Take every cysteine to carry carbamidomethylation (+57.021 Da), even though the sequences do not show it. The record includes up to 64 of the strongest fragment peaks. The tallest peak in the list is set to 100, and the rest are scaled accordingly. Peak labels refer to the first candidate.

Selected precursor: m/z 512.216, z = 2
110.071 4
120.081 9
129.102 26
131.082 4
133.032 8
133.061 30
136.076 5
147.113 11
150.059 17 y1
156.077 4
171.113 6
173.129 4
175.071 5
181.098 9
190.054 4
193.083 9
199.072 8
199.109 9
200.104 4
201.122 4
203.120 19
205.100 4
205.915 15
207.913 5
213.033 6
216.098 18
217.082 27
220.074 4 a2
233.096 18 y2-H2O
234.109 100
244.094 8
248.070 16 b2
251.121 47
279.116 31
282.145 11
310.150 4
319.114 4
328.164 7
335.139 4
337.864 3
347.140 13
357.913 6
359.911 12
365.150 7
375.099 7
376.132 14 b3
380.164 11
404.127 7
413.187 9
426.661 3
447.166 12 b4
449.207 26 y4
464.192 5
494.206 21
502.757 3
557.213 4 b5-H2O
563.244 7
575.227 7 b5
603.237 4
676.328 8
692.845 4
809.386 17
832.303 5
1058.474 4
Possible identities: {"SCQAQPTTM": "99%"}
PTMs: only the fixed ones; Chemical formula: C39H66N12O16S2; Theoretical neutral mass: 1022.4161 Da; Intensity explained: 16%; Backbone bonds with an ion: 5 of 8; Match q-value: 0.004; Order not shown by the fragments: S1-C2, P6-T8

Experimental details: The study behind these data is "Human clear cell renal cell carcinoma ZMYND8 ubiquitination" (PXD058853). Species: Homo sapiens. Protein digestion was performed with trypsin. Data were collected on LTQ Orbitrap Elite. Multiply charged fragments may be listed at their singly charged m/z, since the data were charge-deconvoluted.